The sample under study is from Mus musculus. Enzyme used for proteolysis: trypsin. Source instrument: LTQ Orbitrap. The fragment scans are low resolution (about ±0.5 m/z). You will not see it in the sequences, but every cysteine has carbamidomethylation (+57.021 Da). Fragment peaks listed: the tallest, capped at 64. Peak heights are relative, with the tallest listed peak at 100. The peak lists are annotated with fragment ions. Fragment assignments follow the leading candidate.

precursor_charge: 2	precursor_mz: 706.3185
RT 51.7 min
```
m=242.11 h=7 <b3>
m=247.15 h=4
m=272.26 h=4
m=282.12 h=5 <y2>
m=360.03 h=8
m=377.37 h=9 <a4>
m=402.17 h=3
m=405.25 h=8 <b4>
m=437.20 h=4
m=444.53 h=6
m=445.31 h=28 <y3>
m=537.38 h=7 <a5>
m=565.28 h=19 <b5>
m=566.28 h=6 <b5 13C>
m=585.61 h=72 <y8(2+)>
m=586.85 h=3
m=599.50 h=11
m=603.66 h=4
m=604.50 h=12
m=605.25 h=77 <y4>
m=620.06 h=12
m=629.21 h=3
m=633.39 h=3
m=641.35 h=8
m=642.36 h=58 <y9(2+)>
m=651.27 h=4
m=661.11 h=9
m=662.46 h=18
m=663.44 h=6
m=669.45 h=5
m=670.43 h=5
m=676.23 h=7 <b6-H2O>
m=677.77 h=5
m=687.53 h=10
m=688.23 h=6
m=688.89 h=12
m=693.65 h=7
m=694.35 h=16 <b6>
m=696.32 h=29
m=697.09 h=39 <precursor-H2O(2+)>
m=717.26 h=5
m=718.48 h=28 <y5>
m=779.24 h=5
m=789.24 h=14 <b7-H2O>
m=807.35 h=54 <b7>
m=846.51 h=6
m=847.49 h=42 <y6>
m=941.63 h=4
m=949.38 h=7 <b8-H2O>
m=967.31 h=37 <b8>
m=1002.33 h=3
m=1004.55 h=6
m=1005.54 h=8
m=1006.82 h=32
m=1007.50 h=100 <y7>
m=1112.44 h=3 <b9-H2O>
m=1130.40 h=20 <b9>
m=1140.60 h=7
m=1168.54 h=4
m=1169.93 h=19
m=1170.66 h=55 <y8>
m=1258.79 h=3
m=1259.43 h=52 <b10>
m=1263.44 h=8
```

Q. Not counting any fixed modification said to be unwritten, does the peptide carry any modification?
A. Yes. Reportable: a heavy SILAC label on K11.

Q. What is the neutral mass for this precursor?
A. A neutral mass of 1410.622 Da follows from (m/z − 1.00728) × 2.

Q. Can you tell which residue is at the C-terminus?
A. It is lysine (K).

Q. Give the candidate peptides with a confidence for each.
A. GALYCELCYEK[Label:13C(6)] (confident)

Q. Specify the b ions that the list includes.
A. b3, b4, b5, b6, b7, b8, b9 and b10.

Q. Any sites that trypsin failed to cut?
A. No, none.

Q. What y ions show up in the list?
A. y2, y3, y4, y5, y6, y7, y8 and y9.